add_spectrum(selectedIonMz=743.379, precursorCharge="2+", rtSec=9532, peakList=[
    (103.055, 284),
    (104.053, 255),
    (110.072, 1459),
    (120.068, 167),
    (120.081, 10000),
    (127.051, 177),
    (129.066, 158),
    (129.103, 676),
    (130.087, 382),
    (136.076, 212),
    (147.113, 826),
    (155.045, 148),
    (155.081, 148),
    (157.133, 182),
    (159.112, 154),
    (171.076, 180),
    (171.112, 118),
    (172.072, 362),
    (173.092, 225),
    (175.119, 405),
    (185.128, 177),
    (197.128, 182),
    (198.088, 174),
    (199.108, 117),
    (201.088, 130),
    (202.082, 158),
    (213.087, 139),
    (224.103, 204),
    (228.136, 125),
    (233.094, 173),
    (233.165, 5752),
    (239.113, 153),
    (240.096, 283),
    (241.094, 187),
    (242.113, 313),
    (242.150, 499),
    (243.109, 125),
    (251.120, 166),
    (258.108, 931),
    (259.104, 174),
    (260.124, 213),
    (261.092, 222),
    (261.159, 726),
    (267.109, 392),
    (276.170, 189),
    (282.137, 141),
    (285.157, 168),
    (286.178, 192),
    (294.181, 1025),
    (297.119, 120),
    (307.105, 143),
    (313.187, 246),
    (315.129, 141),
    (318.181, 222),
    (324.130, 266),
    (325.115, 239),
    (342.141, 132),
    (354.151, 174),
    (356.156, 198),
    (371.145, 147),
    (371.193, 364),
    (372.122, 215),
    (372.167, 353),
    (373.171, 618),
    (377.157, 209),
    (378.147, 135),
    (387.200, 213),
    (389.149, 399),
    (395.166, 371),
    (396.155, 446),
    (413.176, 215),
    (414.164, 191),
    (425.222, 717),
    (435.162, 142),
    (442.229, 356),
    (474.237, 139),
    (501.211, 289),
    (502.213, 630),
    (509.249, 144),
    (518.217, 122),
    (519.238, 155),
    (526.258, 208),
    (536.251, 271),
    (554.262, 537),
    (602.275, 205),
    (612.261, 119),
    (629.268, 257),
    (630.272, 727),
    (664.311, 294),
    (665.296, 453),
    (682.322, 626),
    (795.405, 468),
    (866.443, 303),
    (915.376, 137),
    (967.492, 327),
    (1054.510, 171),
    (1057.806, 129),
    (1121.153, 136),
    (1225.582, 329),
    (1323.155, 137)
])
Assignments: imm. M = 104.053; imm. F = 120.081; y1-H2O+ = 129.103; y1-NH3+ = 130.087; y1+ = 147.113; internal TA-H2O = 155.081; internal AI-CO = 157.133; internal IG = 171.112; internal GN = 172.072; internal TA = 173.092; internal AI = 185.128; internal NS = 202.082; internal EM-CO = 233.094; a2+ = 233.165; internal QE-H2O = 240.096; internal GNS-H2O = 241.094; internal STA-H2O = 242.113; internal IQ = 242.150; internal QE = 258.108; internal GNS = 259.104; internal STA = 260.124; internal EM = 261.092; b2+ = 261.159; y2-H2O+ = 276.170; internal IGN = 285.157; internal TAI = 286.178; y2+ = 294.181; internal AIQ = 313.187; b3+ = 318.181; internal IQE = 371.193; internal QEM = 389.149; y3+ = 425.222; internal AIQE = 442.229; y4-H2O+ = 536.251; y4+ = 554.262; y5-H2O+ = 664.311; y5-NH3+ = 665.296; y5+ = 682.322; y6+ = 795.405; y7+ = 866.443; y8+ = 967.492; y9+ = 1054.510; y11+ = 1225.582
Candidate: FIGNSTAIQEMFK
ID confidence: 99%
Modified residues: none; Chemical formula: C67H104N16O20S; Theoretical neutral mass: 1484.7334 Da; Share of listed intensity explained: 69%; Backbone bonds with an ion: 11 of 12; Protein: Tubulin beta-1/beta-2 chain (TUBB1, P04690); Specificity: one end was not made by the enzyme

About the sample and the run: The specimen is from Chlamydomonas reinhardtii. The sample: strain: M32; genotype: wild type; material: isolated cilia. Proteolysis was carried out with trypsin. Note that the data were acquired on Q Exactive HF with HCD fragmentation.